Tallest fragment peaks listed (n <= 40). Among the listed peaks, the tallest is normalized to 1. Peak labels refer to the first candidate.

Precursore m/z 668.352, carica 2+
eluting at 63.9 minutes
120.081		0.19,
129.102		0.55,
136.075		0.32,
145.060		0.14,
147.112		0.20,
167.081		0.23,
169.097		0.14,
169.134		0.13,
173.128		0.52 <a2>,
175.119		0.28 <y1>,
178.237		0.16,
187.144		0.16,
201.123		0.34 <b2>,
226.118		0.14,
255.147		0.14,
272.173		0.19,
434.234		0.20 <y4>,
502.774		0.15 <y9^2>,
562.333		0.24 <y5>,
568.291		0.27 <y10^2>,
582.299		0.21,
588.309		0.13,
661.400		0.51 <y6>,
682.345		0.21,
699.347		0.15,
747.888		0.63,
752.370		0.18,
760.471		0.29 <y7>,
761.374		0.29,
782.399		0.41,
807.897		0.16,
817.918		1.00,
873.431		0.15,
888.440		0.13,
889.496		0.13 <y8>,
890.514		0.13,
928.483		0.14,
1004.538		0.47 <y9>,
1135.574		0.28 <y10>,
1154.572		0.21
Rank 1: SLMDEVVKATSR, probability 99%
Mods: none | Chemical formula: C55H98N16O20S | Monoisotopic mass: 1334.6864 Da | Bonds covered: 8 of 11 | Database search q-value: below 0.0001 | Source protein: Phosphoglycerate kinase 1 (Pgk1, P09411) | Protein's organism: Mus musculus | Observed mass: 1334.689 Da

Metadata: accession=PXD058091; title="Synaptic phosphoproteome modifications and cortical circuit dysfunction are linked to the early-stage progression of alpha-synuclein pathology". The biological material was derived from Mus musculus. Recorded for this sample: strain: C57; material: sensorimotor cortex homogenate; treatment: alpha-synuclein preformed fibrils; time: 3 months post-injection; extract: phosphopeptide enrichment (PolyMAC). The proteins underwent trypsin digestion. Precursors were fragmented using HCD; instrument: Orbitrap Fusion Lumos.